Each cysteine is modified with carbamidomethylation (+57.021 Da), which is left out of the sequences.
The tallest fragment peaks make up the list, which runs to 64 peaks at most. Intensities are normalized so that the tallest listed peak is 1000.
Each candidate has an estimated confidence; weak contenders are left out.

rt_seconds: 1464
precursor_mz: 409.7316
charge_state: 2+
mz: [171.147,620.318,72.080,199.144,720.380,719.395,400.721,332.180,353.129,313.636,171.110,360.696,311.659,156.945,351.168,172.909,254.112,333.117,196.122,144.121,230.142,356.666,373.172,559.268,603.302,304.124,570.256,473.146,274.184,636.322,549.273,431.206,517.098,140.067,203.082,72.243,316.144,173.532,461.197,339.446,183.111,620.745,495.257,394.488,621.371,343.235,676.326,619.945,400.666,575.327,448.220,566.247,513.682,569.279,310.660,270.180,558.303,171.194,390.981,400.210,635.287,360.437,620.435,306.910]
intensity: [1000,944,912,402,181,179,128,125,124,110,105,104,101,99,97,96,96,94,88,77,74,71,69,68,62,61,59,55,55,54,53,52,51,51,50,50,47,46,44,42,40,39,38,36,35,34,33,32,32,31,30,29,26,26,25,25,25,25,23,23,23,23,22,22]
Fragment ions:
171.147	a2
620.318	y5
72.080	V immonium
199.144	b2
719.395	y6
400.721	p-H2O++
603.302	y5-NH3
549.273	y4
431.206	y3-NH3
310.660	y5++
270.180	b3
Best candidate: VVATCLR
Chance of being right: 55%
Measured neutral mass: 817.449 Da

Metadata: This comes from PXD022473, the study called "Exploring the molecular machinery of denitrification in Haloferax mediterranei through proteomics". Derived from Haloferax mediterranei ATCC 33500. Recorded for this sample: strain: R-4 (ATCC 33500); material: membrane fraction (detergent micelles); genotype: wild type; treatment: anaerobic with 50 mM nitrate (denitrifying); time: 6 days anaerobic incubation; medium: 20% salt water with 0.5% yeast extract; extract: Triton X-100 solubilised membrane proteins; method: reversed-phase peptide LC, positive ESI QTOF, Auto MS/MS. The digesting enzyme was trypsin. Dissociation method: CID.